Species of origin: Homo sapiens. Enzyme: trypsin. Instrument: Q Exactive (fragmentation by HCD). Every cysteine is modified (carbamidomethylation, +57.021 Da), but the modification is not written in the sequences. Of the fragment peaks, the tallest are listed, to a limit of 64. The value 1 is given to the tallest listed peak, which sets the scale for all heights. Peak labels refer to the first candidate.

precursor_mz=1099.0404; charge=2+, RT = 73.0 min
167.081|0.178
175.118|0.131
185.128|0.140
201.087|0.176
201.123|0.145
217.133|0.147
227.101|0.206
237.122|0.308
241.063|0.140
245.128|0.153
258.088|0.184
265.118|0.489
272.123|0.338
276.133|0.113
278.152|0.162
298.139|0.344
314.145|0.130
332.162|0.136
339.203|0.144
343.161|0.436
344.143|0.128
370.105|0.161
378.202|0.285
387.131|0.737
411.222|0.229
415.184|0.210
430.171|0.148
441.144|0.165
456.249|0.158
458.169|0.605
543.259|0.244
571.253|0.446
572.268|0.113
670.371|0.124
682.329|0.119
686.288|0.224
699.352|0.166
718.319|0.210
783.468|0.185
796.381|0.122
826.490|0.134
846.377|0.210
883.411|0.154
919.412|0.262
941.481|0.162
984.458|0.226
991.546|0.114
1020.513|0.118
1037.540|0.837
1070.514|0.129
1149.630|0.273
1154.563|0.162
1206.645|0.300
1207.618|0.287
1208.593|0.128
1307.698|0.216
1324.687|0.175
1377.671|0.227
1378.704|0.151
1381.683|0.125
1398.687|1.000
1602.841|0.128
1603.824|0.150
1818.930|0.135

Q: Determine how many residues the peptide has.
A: Number of residues: 21.

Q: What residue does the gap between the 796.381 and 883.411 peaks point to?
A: Observed difference: 87.030. Matching residue: serine (S). Residue mass: 87.032.

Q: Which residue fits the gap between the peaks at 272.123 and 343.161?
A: Observed difference: 71.038. Matching residue: alanine (A). Residue mass: 71.037.

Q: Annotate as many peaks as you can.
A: 682.33 y6, 796.38 y7 +N, 883.41 y8 +S, 984.46 y9 +T, 1154.56 y11 +GI, 1398.69 y13 +PF, 272.12 b3 +AAE, 343.16 b4 +A, 456.25 b5 +I, 686.29 b7 +DD, 344.14 internal IDD

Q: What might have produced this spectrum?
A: AAEAIDDIPFGITSNSDVFSK (confidence 99%)